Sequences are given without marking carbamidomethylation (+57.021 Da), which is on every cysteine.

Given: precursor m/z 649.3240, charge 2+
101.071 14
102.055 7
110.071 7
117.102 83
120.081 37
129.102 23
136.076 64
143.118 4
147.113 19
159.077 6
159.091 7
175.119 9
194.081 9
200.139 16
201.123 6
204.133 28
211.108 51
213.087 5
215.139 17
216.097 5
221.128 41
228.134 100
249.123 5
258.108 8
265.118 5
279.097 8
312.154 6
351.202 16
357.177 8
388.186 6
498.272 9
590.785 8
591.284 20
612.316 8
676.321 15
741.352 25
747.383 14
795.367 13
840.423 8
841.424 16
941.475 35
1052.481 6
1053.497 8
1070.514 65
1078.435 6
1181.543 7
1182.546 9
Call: VQETVENFFGK (confidence 0.99)
PTMs: none
Elemental formula: C59H88N14O19
Theoretical neutral mass: 1296.6350 Da
Precursor error: -1.2 ppm
Intensity explained: 60%
Backbone bonds with an ion: 9 of 10
Measured neutral mass: 1296.633 Da
Order taken from the database: V1-Q2
Assigned peaks: 101.071 [imm Q], 102.055 [imm E], 120.081 [imm F], 129.102 [y1-H2O], 147.113 [y1], 200.139 [a2], 201.123 [internal-TV], 204.133 [y2], 211.108 [b2-NH3], 228.134 [b2], 258.108 [internal-QE], 351.202 [y3], 357.177 [b3], 498.272 [y4], 590.785 [y10-H2O^2], 591.284 [y10-NH3^2], 612.316 [y5], 741.352 [y6], 840.423 [y7], 941.475 [y8], 1053.497 [y9-NH3], 1070.514 [y9], 1181.543 [y10-NH3], 1182.546 [y10-NH3 isotope]

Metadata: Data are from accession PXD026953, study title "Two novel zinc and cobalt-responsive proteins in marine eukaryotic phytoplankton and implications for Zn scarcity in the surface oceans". Sample details: organism: Thalassiosira pseudonana; strain: CCMP1335; material: whole cells; treatment: zinc added (no cobalt); time: log phase; medium: EDTA-buffered trace metal seawater medium. Proteins were subjected to digestion with trypsin. MS used: Q Exactive.